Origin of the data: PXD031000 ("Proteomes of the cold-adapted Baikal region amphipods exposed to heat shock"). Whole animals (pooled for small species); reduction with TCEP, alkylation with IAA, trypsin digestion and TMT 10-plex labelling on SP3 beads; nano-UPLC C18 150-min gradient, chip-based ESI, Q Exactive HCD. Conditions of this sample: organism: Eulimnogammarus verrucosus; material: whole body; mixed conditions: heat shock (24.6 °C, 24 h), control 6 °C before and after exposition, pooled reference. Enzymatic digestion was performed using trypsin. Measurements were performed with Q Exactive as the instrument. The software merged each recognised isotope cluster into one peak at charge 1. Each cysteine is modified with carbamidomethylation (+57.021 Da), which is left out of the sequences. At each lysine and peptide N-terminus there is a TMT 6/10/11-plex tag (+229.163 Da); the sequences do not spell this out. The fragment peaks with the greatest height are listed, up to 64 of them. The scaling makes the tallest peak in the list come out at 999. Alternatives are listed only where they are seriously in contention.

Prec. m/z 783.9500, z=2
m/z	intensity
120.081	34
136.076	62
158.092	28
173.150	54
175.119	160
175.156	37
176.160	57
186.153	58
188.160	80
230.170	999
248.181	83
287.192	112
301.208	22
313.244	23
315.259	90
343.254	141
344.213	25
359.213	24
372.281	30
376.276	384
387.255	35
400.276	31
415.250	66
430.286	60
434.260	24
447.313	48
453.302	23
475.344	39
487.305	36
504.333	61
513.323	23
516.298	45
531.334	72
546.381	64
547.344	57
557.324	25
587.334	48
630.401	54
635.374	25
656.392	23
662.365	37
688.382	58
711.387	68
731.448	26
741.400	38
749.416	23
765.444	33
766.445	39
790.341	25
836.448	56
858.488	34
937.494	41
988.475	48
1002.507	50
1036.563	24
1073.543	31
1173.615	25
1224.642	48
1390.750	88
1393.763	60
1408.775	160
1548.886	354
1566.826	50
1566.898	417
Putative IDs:
- GQTATLGN(deam)FAK	0.50
- GQTATLGNFAK isolated at M+1	0.40
Fragment ions (first sequence):
immonium F	120.081
whole tag	230.170
b1	287.192
y1	376.276
a2	387.255
b2	415.250
y2-NH3	430.286
y2	447.313
b3	516.298
b4	587.334
b5	688.382
b7	858.488
b10-H2O	1173.615
p	1566.898